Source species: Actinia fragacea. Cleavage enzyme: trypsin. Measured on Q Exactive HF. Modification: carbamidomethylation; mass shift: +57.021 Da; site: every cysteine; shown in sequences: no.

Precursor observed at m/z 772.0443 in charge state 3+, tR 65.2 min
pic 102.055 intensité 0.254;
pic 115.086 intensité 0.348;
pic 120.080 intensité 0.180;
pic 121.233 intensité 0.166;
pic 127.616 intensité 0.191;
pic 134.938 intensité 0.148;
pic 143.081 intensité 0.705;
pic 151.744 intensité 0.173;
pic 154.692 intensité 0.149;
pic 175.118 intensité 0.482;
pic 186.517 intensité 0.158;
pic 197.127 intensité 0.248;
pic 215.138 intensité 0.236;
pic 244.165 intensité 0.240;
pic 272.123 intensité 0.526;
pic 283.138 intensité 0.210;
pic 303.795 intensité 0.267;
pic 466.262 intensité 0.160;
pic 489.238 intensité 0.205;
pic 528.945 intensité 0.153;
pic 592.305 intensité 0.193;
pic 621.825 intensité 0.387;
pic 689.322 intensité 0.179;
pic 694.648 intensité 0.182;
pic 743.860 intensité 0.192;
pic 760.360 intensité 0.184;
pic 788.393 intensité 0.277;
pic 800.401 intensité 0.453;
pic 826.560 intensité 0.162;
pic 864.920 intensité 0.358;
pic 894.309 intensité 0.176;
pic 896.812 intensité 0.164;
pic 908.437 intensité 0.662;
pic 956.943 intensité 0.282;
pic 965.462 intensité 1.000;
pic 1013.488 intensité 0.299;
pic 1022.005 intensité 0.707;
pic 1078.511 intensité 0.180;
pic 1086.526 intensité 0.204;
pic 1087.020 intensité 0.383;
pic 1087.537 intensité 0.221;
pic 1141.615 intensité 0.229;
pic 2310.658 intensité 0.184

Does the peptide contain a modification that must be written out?
No, there is none to report.

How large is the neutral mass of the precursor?
The expression (m/z − 1.00728) × 3 evaluates to 2313.111 Da.

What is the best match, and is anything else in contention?
1. AAELNSELEDLRNQLEQADR - 99%

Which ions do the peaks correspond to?
immonium E 102.06; a2 115.09; b2 143.08; y1 175.12; b3 272.12; y4 489.24; y10 2+ 621.83; y12 2+ 743.86; y13 2+ 800.40; y14 2+ 864.92; y15 2+ 908.44; y16-NH3 2+ 956.94; y16 2+ 965.46; y17-NH3 2+ 1013.49; y17 2+ 1022.01; y18 2+ 1086.53; y18 2+ isotope 1087.02

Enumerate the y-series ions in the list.
y1, y4, y10, y12, y13, y14, y15, y16, y17 and y18.

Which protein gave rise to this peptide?
Myosin heavy chain, striated muscle-like isoform X1 (LOC116299520, A0A6P8IE54, Actinia tenebrosa), residues 1668 to 1687.